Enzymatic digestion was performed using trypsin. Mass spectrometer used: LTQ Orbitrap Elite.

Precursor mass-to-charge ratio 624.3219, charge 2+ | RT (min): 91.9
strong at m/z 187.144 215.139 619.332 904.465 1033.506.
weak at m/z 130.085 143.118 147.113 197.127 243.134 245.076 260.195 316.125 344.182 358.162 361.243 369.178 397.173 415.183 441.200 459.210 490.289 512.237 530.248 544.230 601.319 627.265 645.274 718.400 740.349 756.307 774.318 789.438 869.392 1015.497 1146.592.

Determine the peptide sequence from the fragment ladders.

Neutral mass 1246.629 Da (precursor m/z 624.3219, 2+).

y series, reading in from the C-terminus, initial value water plus a proton (19.018):
y1 147.113: +128.095 = K
y2 260.195: +113.082 = L/I
y3 361.243: +101.048 = T
y4 490.289: +129.046 = E
y5 619.332: +129.043 = E
y6 718.400: +99.068 = V
y7 789.438: +71.038 = A
y8 904.465: +115.027 = D
y9 1033.506: +129.041 = E
y10 1146.592: +113.086 = L/I
Going from the last y ion to the whole peptide (MH+): 101.04 = T

We read the b series from the N-terminus, starting from a proton (1.007):
b2 215.139: +214.132 = possibly L/I + T (order not shown)
b3 344.182: +129.043 = E
b4 459.210: +115.028 = D
b5 530.248: +71.038 = A

Record: peptide TLEDAVEETIK, matched; mass 1246.629 Da, calculated. These steps cannot tell L from I.

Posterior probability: 99%
Fragment assignments: 130.085 y1-17 | 147.113 y1 | 187.144 a2 | 197.127 b2-18 | 215.139 b2 | 243.134 int. LE | 245.076 int. ED | 260.195 y2 | 344.182 b3 | 358.162 int. LED | 361.243 y3 | 415.183 int. EDAV | 441.200 b4-18 | 459.210 b4 | 490.289 y4 | 512.237 b5-18 | 530.248 b5 | 601.319 y5-18 | 619.332 y5 | 718.400 y6 | 740.349 b7-18 | 789.438 y7 | 869.392 b8-18 | 904.465 y8 | 1015.497 y9-18 | 1033.506 y9 | 1146.592 y10